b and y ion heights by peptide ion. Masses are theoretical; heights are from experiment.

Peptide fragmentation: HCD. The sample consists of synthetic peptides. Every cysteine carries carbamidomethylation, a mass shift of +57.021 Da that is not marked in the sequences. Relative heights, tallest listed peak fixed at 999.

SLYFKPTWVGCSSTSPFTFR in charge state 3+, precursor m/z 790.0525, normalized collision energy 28
(175.119, 220) <y1>
(201.123, 529) <b2>
(334.182, 200) <y5^2+>
(364.187, 410) <b3>
(423.235, 80) <y3>
(511.255, 160) <b4>
(570.303, 60) <y4>
(667.356, 999) <y5>
(673.314, 50) <y12^2+>
(754.388, 659) <y6>
(766.354, 50) <y13^2+>
(837.451, 70) <b7>
(855.436, 859) <y7>
(865.404, 170) <y15^2+>
(929.451, 170) <y16^2+>
(942.468, 779) <y8>
(1002.985, 80) <y17^2+>
(1023.530, 509) <b8>
(1029.500, 569) <y9>
(1084.517, 340) <y18^2+>
(1122.598, 180) <b9>
(1179.620, 180) <b10>
(1189.531, 160) <y10>
(1246.552, 500) <y11>

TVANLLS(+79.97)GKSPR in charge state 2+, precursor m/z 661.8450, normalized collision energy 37
(175.119, 509) <y1>
(201.123, 999) <b2>
(272.172, 350) <y2>
(359.204, 310) <y3>
(386.203, 130) <b4>
(499.287, 90) <b5>
(544.320, 340) <y5>
(711.319, 80) <y6>

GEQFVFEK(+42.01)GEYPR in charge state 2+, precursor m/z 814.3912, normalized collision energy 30
(175.119, 40) <y1>
(187.071, 210) <b2>
(272.172, 270) <y2>
(315.130, 500) <b3>
(435.235, 200) <y3>
(462.198, 250) <b4>
(504.245, 10) <b8^2+>
(534.261, 40) <y8^2+>
(561.267, 100) <b5>
(564.278, 40) <y4>
(621.299, 340) <y5>
(708.335, 20) <b6>
(791.405, 270) <y6>
(837.378, 20) <b7>
(920.447, 310) <y7>
(1007.483, 20) <b8>
(1067.516, 999) <y8>
(1166.584, 370) <y9>
(1313.652, 200) <y10>
(1441.711, 10) <y11>

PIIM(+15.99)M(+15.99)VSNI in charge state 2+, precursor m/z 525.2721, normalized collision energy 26
(132.102, 959) <y1>
(246.145, 400) <y2>
(471.264, 300) <b4>
(618.299, 380) <b5>
(717.367, 999) <b6>
(804.399, 729) <b7>
(918.442, 739) <b8>

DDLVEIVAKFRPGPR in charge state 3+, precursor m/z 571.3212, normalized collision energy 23
(231.061, 90) <b2>
(344.145, 380) <b3>
(365.211, 30) <y6^2+>
(426.246, 20) <y4>
(429.259, 30) <y7^2+>
(443.214, 140) <b4>
(464.777, 70) <y8^2+>
(514.312, 140) <y9^2+>
(570.854, 360) <y10^2+>
(635.375, 999) <y11^2+>
(643.859, 20) <b11^2+>
(684.909, 509) <y12^2+>
(741.451, 110) <y13^2+>

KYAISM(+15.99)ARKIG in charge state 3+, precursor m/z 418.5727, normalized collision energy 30
(159.113, 26) <y3^2+>
(189.123, 158) <y2>
(292.166, 92) <b2>
(317.218, 66) <y3>
(363.203, 39) <b3>
(389.716, 539) <y7^2+>
(446.258, 447) <y8^2+>
(469.250, 66) <b8^2+>
(473.319, 53) <y4>
(476.287, 66) <b4>
(481.776, 921) <y9^2+>
(533.297, 105) <b9^2+>
(544.357, 237) <y5>
(563.319, 999) <b5>
(691.392, 158) <y6>
(778.424, 723) <y7>
(891.508, 237) <y8>
(937.492, 66) <b8>
(962.545, 66) <y9>

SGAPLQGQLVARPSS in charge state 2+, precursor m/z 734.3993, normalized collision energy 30
(145.061, 90) <b2>
(216.098, 60) <b3>
(290.135, 190) <y3>
(313.151, 90) <b4>
(426.235, 120) <b5>
(446.236, 160) <y4>
(517.273, 340) <y5>
(521.786, 50) <y10^2+>
(554.293, 50) <b6>
(616.341, 260) <y6>
(626.854, 999) <y12^2+>
(662.373, 70) <y13^2+>
(729.425, 220) <y7>
(857.484, 110) <y8>
(914.505, 769) <y9>
(951.526, 30) <b10>
(1022.563, 30) <b11>
(1042.564, 430) <y10>
(1155.648, 110) <y11>
(1178.664, 100) <b12>
(1252.701, 160) <y12>

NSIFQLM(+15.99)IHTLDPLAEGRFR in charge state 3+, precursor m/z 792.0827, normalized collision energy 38
(175.119, 100) <y1>
(202.082, 420) <b2>
(268.159, 50) <y4^2+>
(315.166, 340) <b3>
(322.187, 60) <y2>
(368.198, 10) <y6^2+>
(462.235, 30) <b4>
(473.267, 819) <y8^2+>
(530.780, 20) <y9^2+>
(535.310, 130) <y4>
(587.322, 50) <y10^2+>
(637.846, 60) <y11^2+>
(664.353, 50) <y5>
(706.376, 180) <y12^2+>
(735.390, 70) <y6>
(762.918, 60) <y13^2+>
(836.435, 10) <y14^2+>
(848.474, 20) <y7>
(892.977, 20) <y15^2+>
(945.526, 999) <y8>
(1030.541, 30) <y17^2+>
(1060.553, 40) <y9>
(1173.637, 20) <y10>
(1274.685, 40) <y11>

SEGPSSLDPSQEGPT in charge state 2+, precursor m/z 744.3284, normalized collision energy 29
(120.066, 20) <y1>
(217.082, 70) <b2>
(217.118, 999) <y2>
(274.103, 50) <b3>
(274.140, 310) <y3>
(371.156, 30) <b4>
(403.182, 120) <y4>
(458.188, 60) <b5>
(531.241, 70) <y5>
(545.220, 40) <b6>
(618.273, 40) <y6>
(658.304, 90) <b7>
(715.326, 629) <y7>
(773.331, 360) <b8>
(830.353, 140) <y8>
(943.437, 20) <y9>
(957.416, 30) <b10>
(1030.469, 10) <y10>
(1085.475, 60) <b11>
(1214.517, 110) <b12>
(1271.539, 130) <b13>

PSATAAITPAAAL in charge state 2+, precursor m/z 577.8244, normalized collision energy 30
(132.102, 669) <y1>
(185.092, 120) <b2>
(203.139, 829) <y2>
(256.129, 90) <b3>
(274.176, 50) <y3>
(428.214, 180) <b5>
(442.266, 709) <y5>
(499.251, 879) <b6>
(543.314, 669) <y6>
(612.335, 599) <b7>
(713.383, 999) <b8>
(881.473, 480) <b10>
(952.510, 280) <b11>
(1023.547, 150) <b12>

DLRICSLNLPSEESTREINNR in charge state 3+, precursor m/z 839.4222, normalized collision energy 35
(175.119, 180) <y1>
(229.118, 50) <b2>
(289.162, 20) <y2>
(323.169, 30) <y5^2+>
(373.187, 10) <b6^2+>
(385.219, 60) <b3>
(403.205, 30) <y3>
(451.744, 20) <y7^2+>
(486.750, 30) <b8^2+>
(495.260, 130) <y8^2+>
(498.303, 10) <b4>
(516.289, 60) <y4>
(543.292, 20) <b9^2+>
(559.781, 140) <y9^2+>
(645.331, 40) <y5>
(658.334, 20) <b5>
(716.345, 110) <y12^2+>
(745.366, 50) <b6>
(764.377, 20) <b13^2+>
(772.887, 40) <y13^2+>
(801.433, 999) <y6>
(829.908, 50) <y14^2+>
(858.450, 70) <b7>
(886.450, 40) <y15^2+>
(929.966, 60) <y16^2+>
(936.468, 20) <b16^2+>
(972.493, 160) <b8>
(1009.982, 90) <y17^2+>
(1066.524, 90) <y18^2+>
(1085.577, 60) <b9>
(1114.552, 20) <b19^2+>
(1171.574, 20) <b20^2+>
(1398.705, 10) <b12>